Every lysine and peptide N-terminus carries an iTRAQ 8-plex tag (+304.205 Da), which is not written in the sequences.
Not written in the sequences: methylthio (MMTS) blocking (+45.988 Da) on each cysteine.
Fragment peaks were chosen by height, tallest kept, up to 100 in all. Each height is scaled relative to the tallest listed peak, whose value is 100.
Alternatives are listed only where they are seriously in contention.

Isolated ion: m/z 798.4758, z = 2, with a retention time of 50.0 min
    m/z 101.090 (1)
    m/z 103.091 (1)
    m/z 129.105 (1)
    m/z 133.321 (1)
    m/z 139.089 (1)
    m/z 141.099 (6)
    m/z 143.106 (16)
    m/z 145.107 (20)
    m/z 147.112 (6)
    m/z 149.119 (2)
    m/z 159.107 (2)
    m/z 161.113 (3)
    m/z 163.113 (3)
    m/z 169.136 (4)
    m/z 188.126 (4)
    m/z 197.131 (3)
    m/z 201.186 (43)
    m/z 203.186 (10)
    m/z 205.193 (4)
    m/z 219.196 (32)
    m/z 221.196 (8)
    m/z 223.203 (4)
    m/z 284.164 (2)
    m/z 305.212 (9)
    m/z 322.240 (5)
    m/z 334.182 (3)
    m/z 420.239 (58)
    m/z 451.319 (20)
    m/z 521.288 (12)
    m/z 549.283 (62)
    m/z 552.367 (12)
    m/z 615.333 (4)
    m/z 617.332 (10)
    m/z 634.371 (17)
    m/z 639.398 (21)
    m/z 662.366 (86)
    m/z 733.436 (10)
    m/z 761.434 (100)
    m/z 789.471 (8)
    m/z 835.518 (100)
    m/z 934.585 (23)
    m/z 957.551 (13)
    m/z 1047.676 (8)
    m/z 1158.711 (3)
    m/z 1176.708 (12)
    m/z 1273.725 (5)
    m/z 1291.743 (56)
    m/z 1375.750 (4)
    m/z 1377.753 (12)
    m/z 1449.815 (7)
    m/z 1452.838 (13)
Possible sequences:
1. DEIVPVSTK: high
Molecular formula: C57[13C]14H122N16[15N]2O22 | Theoretical neutral mass: 1594.9391 Da | Mass error: -1.3 ppm | Intensity explained: 66% | Cleavages seen: 7 of 8 | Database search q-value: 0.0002 | Order not shown by the fragments: P5-V6
Peak identities: tag ion = 305.212 | b1 = 420.239 | y1 = 451.319 | a2 = 521.288 | b2 = 549.283 | y2 = 552.367 | a3 = 634.371 | y3 = 639.398 | b3 = 662.366 | a4 = 733.436 | b4 = 761.434 | p-H2O²⁺ = 789.471 | y5 = 835.518 | y6 = 934.585 | b6 = 957.551 | y7 = 1047.676 | y8-H2O = 1158.711 | y8 = 1176.708

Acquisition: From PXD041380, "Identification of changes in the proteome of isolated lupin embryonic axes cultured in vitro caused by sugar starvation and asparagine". Organisms in this study: Lupinus albus and Lupinus mutabilis. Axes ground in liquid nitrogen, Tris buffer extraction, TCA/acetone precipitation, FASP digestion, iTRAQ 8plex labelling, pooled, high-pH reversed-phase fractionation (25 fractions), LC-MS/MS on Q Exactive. Recorded for this sample: material: embryonic axes; time: 96 h in vitro culture; medium: Heller medium. Digestion enzyme: trypsin. Instrument | Q Exactive.